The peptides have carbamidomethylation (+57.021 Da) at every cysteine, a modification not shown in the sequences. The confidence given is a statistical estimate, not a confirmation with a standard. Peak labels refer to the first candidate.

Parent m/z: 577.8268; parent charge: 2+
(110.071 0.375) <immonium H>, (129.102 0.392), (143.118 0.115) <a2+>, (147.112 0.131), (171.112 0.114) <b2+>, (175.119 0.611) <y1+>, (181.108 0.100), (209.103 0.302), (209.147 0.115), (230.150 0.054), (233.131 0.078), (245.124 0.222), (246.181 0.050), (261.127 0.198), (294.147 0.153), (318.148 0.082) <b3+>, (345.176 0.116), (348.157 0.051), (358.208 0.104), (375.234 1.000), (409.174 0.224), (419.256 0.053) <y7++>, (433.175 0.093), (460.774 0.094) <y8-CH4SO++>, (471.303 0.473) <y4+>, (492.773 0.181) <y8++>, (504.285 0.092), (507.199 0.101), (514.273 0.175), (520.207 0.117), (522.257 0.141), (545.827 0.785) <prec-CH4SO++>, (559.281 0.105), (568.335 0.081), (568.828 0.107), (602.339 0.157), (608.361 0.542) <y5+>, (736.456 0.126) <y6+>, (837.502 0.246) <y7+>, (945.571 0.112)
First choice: GLM[Oxidation]TKHPAKR (99%)
Formula: C49H87N17O13S
Mass error: +0.0 ppm
Share of listed intensity explained: 45%
Bonds covered: 6 of 9
Taxon: Homo sapiens
Order not fixed by the main ion series: G1-L2, P7-K9

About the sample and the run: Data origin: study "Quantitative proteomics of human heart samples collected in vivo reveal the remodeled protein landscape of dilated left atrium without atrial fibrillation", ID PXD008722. The sample was obtained from Homo sapiens. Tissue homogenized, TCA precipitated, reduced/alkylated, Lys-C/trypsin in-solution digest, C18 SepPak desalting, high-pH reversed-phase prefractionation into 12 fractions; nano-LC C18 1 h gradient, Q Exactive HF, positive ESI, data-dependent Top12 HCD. Experimental condition: material: right atrium biopsy; clinical group: mitral valve regurgitation; fraction: 11. The protein sample was treated with trypsin for digestion. Fragmentation was carried out by HCD.